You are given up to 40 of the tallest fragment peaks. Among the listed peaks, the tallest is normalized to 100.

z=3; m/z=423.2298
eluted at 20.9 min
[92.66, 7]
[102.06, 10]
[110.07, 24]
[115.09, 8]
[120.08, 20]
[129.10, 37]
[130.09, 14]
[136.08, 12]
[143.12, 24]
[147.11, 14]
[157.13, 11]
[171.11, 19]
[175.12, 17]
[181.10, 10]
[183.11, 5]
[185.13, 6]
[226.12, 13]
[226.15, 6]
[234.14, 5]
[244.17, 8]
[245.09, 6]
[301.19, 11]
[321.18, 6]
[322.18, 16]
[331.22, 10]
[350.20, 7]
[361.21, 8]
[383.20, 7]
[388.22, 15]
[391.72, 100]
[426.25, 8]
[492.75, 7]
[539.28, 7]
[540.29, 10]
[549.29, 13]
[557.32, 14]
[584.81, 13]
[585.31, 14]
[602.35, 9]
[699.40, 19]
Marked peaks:
m/z 102.06: imm E
m/z 143.12: a(2)
m/z 157.13: internal-AL-CO
m/z 171.11: b(2)
m/z 175.12: y(1)
m/z 185.13: internal-AL
m/z 226.12: internal-PQ
m/z 331.22: y(2)
m/z 383.20: y(6)-NH3++
m/z 391.72: y(6)++
m/z 492.75: y(8)++
m/z 540.29: y(4)-NH3
m/z 549.29: y(9)++
m/z 557.32: y(4)
m/z 584.81: y(10)++
m/z 585.31: y(10)++ 13C
Putative peptide: VALSDPQPERR, probability 99%
Modified residues: none
Molecular formula: C53H90N18O18
Calculated monoisotopic mass: 1266.6680 Da
Matched intensity: 51%
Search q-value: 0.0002
Species: Sparus aurata
Residues whose order the peaks leave open: S4-D5, P6-Q7, P8-E9

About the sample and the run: The sample is from Sparus aurata. Experimental condition: material: skin mucus; treatment: hypoxia. The protease used was trypsin. The instrument was Q Exactive.